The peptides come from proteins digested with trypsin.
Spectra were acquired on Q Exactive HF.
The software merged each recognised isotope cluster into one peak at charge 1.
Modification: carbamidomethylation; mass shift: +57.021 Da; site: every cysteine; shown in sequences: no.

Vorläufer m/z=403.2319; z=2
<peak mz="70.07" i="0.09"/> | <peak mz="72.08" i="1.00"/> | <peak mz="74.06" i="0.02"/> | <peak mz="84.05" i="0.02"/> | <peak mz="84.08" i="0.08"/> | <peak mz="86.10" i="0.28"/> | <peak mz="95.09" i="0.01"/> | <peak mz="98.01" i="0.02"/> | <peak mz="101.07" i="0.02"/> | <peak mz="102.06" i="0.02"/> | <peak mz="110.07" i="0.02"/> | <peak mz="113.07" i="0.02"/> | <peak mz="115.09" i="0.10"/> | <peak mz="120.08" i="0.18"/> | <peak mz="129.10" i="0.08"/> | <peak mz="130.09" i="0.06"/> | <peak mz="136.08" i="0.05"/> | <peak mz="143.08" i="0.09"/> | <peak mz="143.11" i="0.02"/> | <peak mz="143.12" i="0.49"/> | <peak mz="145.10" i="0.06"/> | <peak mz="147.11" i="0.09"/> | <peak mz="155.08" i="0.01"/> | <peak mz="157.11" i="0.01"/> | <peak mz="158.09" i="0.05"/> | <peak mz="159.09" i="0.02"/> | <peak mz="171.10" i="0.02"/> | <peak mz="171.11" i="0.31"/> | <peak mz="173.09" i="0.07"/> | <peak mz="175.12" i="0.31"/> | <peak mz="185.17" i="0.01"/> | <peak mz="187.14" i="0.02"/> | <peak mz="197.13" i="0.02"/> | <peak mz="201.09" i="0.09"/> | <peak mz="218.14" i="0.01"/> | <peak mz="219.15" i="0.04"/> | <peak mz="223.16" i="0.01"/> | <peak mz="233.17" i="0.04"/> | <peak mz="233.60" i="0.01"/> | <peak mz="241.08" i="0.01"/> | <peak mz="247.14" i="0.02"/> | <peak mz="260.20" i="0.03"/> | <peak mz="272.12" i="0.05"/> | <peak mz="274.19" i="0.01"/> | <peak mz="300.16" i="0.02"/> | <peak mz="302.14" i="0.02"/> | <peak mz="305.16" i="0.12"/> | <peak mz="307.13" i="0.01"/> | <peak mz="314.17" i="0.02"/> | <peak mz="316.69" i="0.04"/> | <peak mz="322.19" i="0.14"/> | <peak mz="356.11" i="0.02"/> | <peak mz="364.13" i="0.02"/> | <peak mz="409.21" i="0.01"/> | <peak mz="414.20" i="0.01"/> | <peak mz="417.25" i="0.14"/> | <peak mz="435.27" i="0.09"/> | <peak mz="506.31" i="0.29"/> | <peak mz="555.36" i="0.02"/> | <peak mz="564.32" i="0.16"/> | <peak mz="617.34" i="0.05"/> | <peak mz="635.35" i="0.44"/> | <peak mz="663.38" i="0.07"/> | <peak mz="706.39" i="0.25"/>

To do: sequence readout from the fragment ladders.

Precursor: m/z 403.2319; charge: 2+; neutral mass: 804.449 Da.

y ions, from the C-terminus, starting at water plus a proton (19.018):
y1 175.12: +156.10 = R
y2 322.19: +147.07 = F
y3 435.27: +113.08 = L/I
y4 506.31: +71.04 = A
y5 635.35: +129.04 = E
y6 706.39: +71.04 = A
Gap between the last y ion and the whole peptide (MH+): 99.07 = V

The b ions, taken from the N-terminus, build up from a proton (1.007):
b2 171.11: +170.10 = possibly A + V, or G + L/I (order not shown)
b3 300.16: +129.05 = E

So the match is VAEAIFR, and its mass works out to 804.449 Da. Telling L from I takes more than these masses.

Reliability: near certain, 99%
Annotated peaks:
- V immonium, 72.08
- E-H2O immonium, 84.05
- L/I immonium, 86.10
- E immonium, 102.06
- F immonium, 120.08
- a2, 143.12
- y1-H2O, 157.11
- y1-NH3, 158.09
- b2, 171.11
- int(AE-CO), 173.09
- y1, 175.12
- int(AE), 201.09
- int(AEA), 272.12
- b3, 300.16
- y2-NH3, 305.16
- int(EAI), 314.17
- y2, 322.19
- y3, 435.27
- y4, 506.31
- y5-H2O, 617.34
- y5, 635.35
- y6, 706.39